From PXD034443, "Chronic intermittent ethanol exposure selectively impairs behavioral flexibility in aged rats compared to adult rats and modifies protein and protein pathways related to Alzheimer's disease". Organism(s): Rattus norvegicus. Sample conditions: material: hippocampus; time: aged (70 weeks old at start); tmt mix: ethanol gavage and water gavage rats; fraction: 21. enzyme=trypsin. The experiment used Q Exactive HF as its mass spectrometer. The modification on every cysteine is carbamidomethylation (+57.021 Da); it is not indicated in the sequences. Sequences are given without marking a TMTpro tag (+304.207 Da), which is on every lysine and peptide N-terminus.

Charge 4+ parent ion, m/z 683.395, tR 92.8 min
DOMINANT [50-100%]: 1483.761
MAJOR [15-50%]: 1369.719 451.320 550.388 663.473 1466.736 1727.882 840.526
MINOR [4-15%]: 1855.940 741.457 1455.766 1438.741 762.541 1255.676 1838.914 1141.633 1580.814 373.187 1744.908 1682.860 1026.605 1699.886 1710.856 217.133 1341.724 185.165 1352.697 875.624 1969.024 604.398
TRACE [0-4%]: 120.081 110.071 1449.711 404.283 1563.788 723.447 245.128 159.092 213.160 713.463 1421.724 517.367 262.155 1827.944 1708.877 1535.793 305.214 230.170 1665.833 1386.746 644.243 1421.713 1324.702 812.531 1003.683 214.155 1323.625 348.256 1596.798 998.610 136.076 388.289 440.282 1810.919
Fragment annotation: 451.32 is y1+ +K, 550.39 is y2+ +V, 663.47 is y3+ +L, 762.54 is y4+ +V, 875.62 is y5+ +I, 1003.68 is y6+ +Q, 404.28 is b1+ +V, 517.37 is b2+ +I, 604.40 is b3+ +S, 741.46 is b4+ +H, 840.53 is b5+ +V, 1026.61 is b6+ +W, 1141.63 is b7+ +D, 1255.68 is b8+ +N, 1369.72 is b9+ +N, 1483.76 is b10+ +N, 1580.81 is b11+ +P, 1727.88 is b12+ +F, 1855.94 is b13+ +Q, 1969.02 is b14+ +I, 723.45 is b4-H2O+, 1352.70 is b9-NH3+, 1466.74 is b10-NH3+, 1563.79 is b11-NH3+, 1710.86 is b12-NH3+, 1838.91 is b13-NH3+, 713.46 is a4+, 812.53 is a5+, 998.61 is a6+, 1341.72 is a9+, 1455.77 is a10+, 1699.89 is a12+, 1827.94 is a13+, 185.17 is int. IV-CO, 213.16 is int. IV, 217.13 is int. PF-CO, 245.13 is int. PF, 373.19 is int. PFQ, 110.07 is immonium H, 120.08 is immonium F, 159.09 is immonium W, 305.21 is cleaved tag
Matches:
- VISHVWDNNNPFQIVLVK [confident]
Mods: only the fixed ones
Elemental formula: C115[13C]14H202N28[15N]4O32
Share of listed intensity explained: 88%
Bond coverage: 17 of 17
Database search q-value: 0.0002
Precursor neutral mass: 2729.551 Da